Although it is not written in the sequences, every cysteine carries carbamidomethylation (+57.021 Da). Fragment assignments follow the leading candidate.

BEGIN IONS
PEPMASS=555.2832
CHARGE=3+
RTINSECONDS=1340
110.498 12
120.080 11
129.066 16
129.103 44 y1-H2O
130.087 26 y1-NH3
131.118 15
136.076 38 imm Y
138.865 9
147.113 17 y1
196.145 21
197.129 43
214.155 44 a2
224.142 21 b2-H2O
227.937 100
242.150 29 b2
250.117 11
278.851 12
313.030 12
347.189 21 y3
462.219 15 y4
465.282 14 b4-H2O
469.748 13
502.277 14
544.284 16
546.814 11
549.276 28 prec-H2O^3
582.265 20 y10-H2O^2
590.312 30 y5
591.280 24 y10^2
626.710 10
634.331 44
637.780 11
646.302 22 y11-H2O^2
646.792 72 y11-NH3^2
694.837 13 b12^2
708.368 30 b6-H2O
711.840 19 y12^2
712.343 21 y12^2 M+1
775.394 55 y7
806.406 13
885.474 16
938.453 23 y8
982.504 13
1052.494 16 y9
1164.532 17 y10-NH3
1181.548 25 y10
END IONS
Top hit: QILQENYGQKDAEK
Probability correct: 0.99
Elemental formula: C71H114N20O26
Explained intensity: 62%
Bonds covered: 10 of 13
Protein's organism: Heterocephalus glaber
Order taken from the database: Q1-I2, L3-Q4, G8-Q9

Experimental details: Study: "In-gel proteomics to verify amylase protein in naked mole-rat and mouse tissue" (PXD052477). The study covers Mus musculus and Heterocephalus glaber. Sample details: extract: in-gel tryptic digest. The sample was digested using trypsin. Spectra from Orbitrap Exploris 480, fragmentation method HCD.